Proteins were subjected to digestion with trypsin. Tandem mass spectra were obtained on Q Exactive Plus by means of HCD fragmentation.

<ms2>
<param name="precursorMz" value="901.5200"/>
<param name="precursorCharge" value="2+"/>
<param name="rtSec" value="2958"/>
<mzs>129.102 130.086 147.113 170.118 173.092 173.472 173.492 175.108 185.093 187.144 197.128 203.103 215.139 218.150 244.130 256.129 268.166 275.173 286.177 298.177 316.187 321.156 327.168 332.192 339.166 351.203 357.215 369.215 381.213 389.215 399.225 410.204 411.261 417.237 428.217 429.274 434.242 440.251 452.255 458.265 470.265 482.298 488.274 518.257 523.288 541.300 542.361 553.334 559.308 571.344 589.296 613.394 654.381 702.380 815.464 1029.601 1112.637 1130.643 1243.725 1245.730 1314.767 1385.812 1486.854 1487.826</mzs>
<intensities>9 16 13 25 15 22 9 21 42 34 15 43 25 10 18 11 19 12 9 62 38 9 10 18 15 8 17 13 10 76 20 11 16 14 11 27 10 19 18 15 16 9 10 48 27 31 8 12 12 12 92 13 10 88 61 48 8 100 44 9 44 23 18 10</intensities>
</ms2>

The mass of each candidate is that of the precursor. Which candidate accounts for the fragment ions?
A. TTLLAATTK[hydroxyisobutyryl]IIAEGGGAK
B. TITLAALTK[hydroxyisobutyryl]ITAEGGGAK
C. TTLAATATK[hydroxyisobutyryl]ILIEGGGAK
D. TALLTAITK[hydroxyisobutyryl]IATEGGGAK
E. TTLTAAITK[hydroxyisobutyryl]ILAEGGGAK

E fits best.

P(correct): 90%
Fragment annotation: 129.102: y1-H2O; 130.086: y1-NH3; 147.113: y1; 173.092: int(TA); 175.108: a2; 185.093: b2-H2O; 187.144: int(TL-CO); 197.128: int(TL-H2O); 203.103: b2; 215.139: int(TL); 218.150: y2; 244.130: int(TAA); 268.166: int(LTA-H2O); 275.173: y3; 286.177: int(LTA); 298.177: b3-H2O; 316.187: b3; 332.192: y4; 357.215: int(LTAA); 389.215: y5; 399.225: b4-H2O; 411.261: int(ITK[hydroxyisobutyryl]-H2O); 417.237: b4; 429.274: int(ITK[hydroxyisobutyryl]); 470.265: b5-H2O; 488.274: b5; 518.257: y6; 541.300: b6-H2O; 559.308: b6; 589.296: y7; 654.381: b7-H2O; 702.380: y8; 815.464: y9; 1029.601: y10; 1112.637: y11-H2O; 1130.643: y11; 1243.725: y12; 1314.767: y13; 1385.812: y14; 1486.854: y15